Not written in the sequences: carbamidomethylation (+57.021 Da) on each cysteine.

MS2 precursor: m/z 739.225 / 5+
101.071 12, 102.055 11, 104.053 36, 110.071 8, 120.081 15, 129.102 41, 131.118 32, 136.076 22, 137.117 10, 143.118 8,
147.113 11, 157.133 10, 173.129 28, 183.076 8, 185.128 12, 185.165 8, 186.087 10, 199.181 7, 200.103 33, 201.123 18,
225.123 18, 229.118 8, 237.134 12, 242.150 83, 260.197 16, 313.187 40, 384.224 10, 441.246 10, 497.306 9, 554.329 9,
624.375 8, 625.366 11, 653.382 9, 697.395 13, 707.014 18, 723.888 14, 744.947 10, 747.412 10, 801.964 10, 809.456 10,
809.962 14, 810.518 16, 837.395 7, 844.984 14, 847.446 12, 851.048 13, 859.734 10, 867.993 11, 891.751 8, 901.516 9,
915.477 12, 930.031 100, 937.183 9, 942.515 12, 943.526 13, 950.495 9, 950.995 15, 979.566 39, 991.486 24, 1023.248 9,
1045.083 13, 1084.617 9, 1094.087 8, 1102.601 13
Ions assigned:
mz,ion
101.07,Q immonium
102.06,E immonium
104.05,M immonium
110.07,H immonium
129.10,y1-H2O
147.11,y1
157.13,int. LA-CO
185.13,int. LA
186.09,int. NA
200.10,int. QA
201.12,int. VE-CO
225.12,b2-NH3
229.12,int. VE
242.15,b2
260.20,y2
313.19,b3
384.22,int. AQLA
441.25,b4
554.33,b5
625.37,b6
653.38,y19+++
744.95,b15++
801.96,b16++
809.46,y15++
809.96,y15++ M+1
844.98,y16++
901.52,y17++
930.03,y18++
942.52,y28+++
979.57,y19++
1045.08,y20++
Possible peptides:
* IQAQLALKPGLIGNANMVGLANLHAMGIAPPKVELK picked at isotope +1 (85%)
* anything else (15%)
Molecular formula: C166H284N46O44S2 | Neutral mass: 3691.089 Da (M+1 peak) | Residues whose order the peaks leave open: I1-Q2, L7-K8, P9-A15, N22-E34

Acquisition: The sample analysed here came from Homo sapiens. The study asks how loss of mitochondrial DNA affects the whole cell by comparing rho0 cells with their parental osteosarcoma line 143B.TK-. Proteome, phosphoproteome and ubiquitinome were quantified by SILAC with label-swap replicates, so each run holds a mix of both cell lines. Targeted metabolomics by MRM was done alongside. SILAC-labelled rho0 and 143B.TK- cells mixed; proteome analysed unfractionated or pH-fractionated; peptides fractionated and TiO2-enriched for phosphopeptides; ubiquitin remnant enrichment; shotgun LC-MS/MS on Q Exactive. Sample details: material: cells; strain: 143B.TK- and its rho0 derivative (mixed); method: SILAC labelling, Q Exactive; silac mix: rho0 cells versus parental 143B.TK- cells. Protease used: trypsin. For these spectra the fragmentation method was HCD.